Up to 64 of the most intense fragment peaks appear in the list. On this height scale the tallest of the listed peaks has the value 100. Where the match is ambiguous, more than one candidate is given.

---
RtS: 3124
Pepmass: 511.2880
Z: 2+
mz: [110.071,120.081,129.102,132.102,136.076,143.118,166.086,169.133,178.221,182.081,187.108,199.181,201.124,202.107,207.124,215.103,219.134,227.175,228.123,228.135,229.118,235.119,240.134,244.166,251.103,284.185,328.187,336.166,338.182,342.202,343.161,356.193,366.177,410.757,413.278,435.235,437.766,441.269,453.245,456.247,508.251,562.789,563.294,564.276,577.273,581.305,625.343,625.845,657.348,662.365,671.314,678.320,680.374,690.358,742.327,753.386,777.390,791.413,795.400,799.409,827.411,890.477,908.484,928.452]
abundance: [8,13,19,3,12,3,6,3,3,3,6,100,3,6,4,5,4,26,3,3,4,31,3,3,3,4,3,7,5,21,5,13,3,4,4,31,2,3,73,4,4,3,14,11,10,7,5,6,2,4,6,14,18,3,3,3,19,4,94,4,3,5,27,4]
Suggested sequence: LLDVQPHTV - fairly confident
PTMs: none
Formula: C46H76N12O14
Monoisotopic mass: 1020.5604 Da
Backbone bonds with an ion: 7 of 8
Precursor neutral mass: 1020.561 Da
Assigned peaks: 110.071 = Imm-H, 187.108 = int DV-CO, 199.181 = a(2), 201.124 = y(2)-H2O, 207.124 = int PH-CO, 215.103 = int DV, 219.134 = y(2), 227.175 = b(2), 228.135 = int VQ, 229.118 = int LD, 235.119 = int PH, 328.187 = int LDV, 336.166 = int PHT, 338.182 = y(3)-H2O, 342.202 = b(3), 343.161 = int DVQ, 356.193 = y(3), 413.278 = a(4), 435.235 = y(4)-H2O, 441.269 = b(4), 453.245 = y(4), 456.247 = int LDVQ, 563.294 = y(5)-H2O, 564.276 = y(5)-NH3, 581.305 = y(5), 662.365 = y(6)-H2O, 680.374 = y(6), 777.390 = y(7)-H2O, 795.400 = y(7), 890.477 = y(8)-H2O, 908.484 = y(8)

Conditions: Sample source (organism): Homo sapiens. Recorded for this sample: extract: HLA-I bound peptides (immunoprecipitation). Enzyme field: none; sample not digested. Instrument: Orbitrap Fusion Lumos, HCD.